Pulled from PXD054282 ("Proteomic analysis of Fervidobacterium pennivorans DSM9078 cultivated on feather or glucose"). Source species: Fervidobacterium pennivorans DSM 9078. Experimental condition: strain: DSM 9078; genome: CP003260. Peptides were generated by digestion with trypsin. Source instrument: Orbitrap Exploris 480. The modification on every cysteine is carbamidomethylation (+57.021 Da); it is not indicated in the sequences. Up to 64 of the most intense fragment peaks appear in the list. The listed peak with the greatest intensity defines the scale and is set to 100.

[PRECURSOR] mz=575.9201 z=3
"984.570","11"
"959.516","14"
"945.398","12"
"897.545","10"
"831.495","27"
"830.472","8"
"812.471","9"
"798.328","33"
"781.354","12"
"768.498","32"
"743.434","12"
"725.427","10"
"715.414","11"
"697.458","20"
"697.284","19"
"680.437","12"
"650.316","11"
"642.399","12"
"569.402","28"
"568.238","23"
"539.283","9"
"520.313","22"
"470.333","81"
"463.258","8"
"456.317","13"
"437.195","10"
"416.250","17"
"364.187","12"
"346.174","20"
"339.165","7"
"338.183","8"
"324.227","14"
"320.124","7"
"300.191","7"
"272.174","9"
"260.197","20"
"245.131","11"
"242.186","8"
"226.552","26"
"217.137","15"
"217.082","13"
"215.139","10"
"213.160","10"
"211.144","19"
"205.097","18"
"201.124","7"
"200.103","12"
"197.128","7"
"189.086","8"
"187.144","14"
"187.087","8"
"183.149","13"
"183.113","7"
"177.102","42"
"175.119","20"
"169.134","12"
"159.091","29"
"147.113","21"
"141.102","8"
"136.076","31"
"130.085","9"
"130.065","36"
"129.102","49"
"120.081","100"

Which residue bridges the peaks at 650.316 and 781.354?
Between the peaks lies a gap of 131.038, matching methionine (M), for which the residue mass is 131.040.

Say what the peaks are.
- 175.12: y1 +R
- 437.20: y3 +MM
- 568.24: y4 +M
- 697.28: y5 +E
- 798.33: y6 +T
- 945.40: y7 +F
- 650.32: b5
- 781.35: b6 +M
- 120.08: imm(F)
- 136.08: imm(Y)

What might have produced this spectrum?
KETYQMFTEMMMR
ID confidence: 99%
Looks chimeric with: KITIWTSEAQVPILK (3+), giving y1 147.11, b2 242.19, y2 260.20, b4 456.32, y4 470.33, y5 569.40, b5 642.40, y6 697.46, y7 768.50, b7 830.47, y8 897.55, b8 959.52, y9 984.57